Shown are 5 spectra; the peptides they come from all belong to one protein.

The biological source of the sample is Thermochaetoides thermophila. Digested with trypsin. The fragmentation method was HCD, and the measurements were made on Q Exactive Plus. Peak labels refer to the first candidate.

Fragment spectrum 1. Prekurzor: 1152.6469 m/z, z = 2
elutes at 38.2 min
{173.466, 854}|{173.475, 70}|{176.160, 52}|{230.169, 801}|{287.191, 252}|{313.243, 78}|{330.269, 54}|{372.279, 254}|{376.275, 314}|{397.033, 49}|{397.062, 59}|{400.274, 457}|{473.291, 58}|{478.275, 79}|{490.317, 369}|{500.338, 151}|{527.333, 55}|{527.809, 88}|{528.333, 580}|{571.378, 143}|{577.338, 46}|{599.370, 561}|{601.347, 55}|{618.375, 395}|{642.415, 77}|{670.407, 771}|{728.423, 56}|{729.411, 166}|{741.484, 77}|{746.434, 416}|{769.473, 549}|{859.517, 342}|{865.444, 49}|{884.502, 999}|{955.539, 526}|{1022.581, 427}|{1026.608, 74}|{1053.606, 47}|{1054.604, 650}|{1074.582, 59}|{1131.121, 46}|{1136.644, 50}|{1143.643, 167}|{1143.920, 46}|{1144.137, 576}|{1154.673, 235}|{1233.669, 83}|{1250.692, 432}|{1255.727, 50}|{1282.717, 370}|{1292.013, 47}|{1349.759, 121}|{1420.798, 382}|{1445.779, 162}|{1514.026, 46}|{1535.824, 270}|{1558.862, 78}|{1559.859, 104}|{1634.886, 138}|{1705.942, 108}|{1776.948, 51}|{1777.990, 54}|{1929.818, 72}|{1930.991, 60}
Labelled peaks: tag ion at 230.169, b1 at 287.191, a2 at 372.279, y1 at 376.275, b2 at 400.274, y2-17 at 473.291, y2 at 490.317, a3 at 500.338, b3 at 528.333, a4 at 571.378, b4 at 599.370, y3-17 at 601.347, y3 at 618.375, a5 at 642.415, b5 at 670.407, y4-18 at 728.423, y4-17 at 729.411, a6 at 741.484, y4 at 746.434, b6 at 769.473, y5 at 859.517, b7 at 884.502, b8 at 955.539, y6 at 1022.581, a9 at 1026.608, b9 at 1054.604, b10-17 at 1136.644, prec-18^2 at 1143.643, prec-17^2 at 1144.137, y8-17 at 1233.669, y8 at 1250.692, b11 at 1282.717, y9 at 1349.759, y10 at 1420.798, b12 at 1445.779, y11 at 1535.824, b13 at 1558.862, b13 isotope at 1559.859, y12 at 1634.886, y13 at 1705.942
Peptide call: (tmt)-GIQAAVDAVVEYLQQNK(tmt) (confident)

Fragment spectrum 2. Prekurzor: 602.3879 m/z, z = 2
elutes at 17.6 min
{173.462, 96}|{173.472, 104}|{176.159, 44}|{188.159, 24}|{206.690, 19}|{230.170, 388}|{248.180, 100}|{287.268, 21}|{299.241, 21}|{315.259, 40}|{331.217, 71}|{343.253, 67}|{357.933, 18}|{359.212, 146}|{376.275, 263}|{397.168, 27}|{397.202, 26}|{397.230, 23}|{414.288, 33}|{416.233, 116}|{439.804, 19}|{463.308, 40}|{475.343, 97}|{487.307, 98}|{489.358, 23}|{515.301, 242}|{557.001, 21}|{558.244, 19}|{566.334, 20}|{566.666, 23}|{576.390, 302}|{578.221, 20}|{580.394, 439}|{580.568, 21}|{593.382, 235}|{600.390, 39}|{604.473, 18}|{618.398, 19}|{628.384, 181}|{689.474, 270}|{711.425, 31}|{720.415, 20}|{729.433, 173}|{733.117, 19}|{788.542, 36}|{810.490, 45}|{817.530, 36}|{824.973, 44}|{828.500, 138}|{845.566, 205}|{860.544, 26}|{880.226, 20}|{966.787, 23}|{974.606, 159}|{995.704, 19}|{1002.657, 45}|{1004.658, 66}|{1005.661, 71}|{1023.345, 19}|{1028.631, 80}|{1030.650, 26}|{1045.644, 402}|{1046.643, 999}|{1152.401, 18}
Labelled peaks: tag ion at 230.170, a1 at 331.217, b1 at 359.212, y1 at 376.275, b2 at 416.233, y2 at 475.343, a3 at 487.307, b3 at 515.301, y3 at 576.390, prec-18^2 at 593.382, a4 at 600.390, b4 at 628.384, y4 at 689.474, b5-18 at 711.425, b5 at 729.433, y5 at 788.542, b6-18 at 810.490, b6 at 828.500, y6 at 845.566
Peptide call: (tmt)-EGVITVK(tmt) (confident)

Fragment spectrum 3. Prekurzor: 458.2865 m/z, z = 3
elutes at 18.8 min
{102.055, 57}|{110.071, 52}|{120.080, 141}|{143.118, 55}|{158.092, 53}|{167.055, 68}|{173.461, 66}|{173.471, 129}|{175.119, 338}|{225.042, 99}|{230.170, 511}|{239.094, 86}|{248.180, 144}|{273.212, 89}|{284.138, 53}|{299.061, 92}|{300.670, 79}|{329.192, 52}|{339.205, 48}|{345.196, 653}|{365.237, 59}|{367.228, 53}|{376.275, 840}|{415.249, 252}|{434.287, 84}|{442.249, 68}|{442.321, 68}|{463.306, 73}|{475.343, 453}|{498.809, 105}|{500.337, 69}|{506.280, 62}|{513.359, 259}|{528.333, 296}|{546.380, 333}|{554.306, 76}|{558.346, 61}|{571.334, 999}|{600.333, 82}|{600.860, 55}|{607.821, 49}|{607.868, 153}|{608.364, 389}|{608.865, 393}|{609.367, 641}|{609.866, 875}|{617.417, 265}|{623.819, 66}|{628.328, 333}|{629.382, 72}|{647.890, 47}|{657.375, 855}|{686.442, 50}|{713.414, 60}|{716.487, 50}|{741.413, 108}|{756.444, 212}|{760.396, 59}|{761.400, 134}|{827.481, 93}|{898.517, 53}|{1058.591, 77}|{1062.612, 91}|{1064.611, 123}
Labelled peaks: imm(E) at 102.055, tag ion at 230.170, y1 at 376.275, b2 at 415.249, y2 at 475.343, a3 at 500.337, b3 at 528.333, y3 at 546.380, y4 at 617.417, a4 at 629.382, b4 at 657.375, y5 at 716.487, b5 at 756.444, b6 at 827.481, b7 at 898.517
Peptide call: (tmt)-GQLEVAAVK(tmt) (probable)

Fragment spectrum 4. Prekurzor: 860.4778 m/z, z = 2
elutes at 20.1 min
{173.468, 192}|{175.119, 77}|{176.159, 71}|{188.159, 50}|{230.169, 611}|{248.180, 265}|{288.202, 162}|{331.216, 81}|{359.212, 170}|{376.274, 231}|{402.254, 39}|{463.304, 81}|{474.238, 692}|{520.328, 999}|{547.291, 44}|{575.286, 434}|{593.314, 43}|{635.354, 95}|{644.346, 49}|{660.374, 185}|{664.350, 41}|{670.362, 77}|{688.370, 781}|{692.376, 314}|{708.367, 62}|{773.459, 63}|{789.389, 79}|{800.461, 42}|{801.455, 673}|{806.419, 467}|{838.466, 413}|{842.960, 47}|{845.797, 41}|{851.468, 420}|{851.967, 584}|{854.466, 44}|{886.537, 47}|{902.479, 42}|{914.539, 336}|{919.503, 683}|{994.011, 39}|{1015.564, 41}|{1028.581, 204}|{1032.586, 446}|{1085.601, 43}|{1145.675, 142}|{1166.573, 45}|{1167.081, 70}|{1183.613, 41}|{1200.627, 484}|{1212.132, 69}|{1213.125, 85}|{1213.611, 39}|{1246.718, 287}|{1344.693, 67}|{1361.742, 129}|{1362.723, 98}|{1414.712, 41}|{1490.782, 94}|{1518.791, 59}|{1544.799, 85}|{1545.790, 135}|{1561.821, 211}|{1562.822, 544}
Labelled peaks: tag ion at 230.169, a1 at 331.216, b1 at 359.212, y1 at 376.274, y2 at 463.304, b2 at 474.238, y3 at 520.328, a3 at 547.291, b3 at 575.286, y4 at 635.354, a4 at 660.374, b4-18 at 670.362, b4 at 688.370, y5 at 692.376, a5 at 773.459, y6-17 at 789.389, b5 at 801.455, y6 at 806.419, prec-18^2 at 851.468, prec-17^2 at 851.967, a6 at 886.537, y7-17 at 902.479, b6 at 914.539, y7 at 919.503, y8-17 at 1015.564, b7 at 1028.581, y8 at 1032.586, b8 at 1085.601, y9 at 1145.675, b9 at 1200.627, y10 at 1246.718, y11 at 1361.742
Peptide call: (tmt)-EDTIILNGDGSK(tmt) (confident)

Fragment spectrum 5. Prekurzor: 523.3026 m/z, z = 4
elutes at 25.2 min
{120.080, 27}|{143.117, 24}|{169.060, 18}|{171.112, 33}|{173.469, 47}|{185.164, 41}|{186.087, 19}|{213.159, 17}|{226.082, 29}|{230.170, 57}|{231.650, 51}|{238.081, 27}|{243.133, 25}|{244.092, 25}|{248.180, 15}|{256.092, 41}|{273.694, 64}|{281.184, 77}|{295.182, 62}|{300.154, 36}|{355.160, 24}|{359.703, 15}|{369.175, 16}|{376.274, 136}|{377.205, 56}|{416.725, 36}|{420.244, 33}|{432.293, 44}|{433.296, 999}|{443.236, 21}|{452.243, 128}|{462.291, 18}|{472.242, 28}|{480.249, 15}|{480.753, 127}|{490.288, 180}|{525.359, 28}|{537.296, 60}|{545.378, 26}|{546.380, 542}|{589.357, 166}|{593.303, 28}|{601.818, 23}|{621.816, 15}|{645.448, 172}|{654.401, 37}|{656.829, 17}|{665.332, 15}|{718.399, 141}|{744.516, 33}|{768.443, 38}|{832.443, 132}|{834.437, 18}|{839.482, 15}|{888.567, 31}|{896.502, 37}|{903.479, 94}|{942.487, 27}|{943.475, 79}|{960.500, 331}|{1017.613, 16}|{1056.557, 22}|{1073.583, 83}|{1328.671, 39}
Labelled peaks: int. GL-28 at 143.117, int. GL at 171.112, int. IV-28 at 185.164, int. NA at 186.087, int. IV at 213.159, int. EN-18 at 226.082, tag ion at 230.170, int. LE at 243.133, int. EN at 244.092, y3^2 at 273.694, int. GLE at 300.154, y1 at 376.274, b1 at 377.205, y2 at 433.296, a2 at 462.291, b2 at 490.288, b3-64 at 525.359, y3 at 546.380, b3 at 589.357, y4 at 645.448, b4-64 at 654.401, b4 at 718.399, y5 at 744.516, b5-64 at 768.443, b5 at 832.443, b6-64 at 839.482, y7 at 888.567, b7-64 at 896.502, b6 at 903.479, b7-18 at 942.487, b7-17 at 943.475, b7 at 960.500, y8 at 1017.613, b8-17 at 1056.557, b8 at 1073.583, b11-18 at 1328.671
Peptide call: (tmt)-M(ox)IVENAGLEGSVVIGK(tmt) (confident)

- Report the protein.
  Mitochondrial heat shock protein 60-like protein (CTHT_0006080, G0RYB3, Chaetomium thermophilum).

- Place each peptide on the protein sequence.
  GIQAAVDAVVEYLQQNK (145-161), EGVITVK (198-204), GQLEVAAVK (295-303), EDTIILNGDGSK (354-365), MIVENAGLEGSVVIGK (481-496).

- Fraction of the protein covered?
  61 out of 575 residues (11%).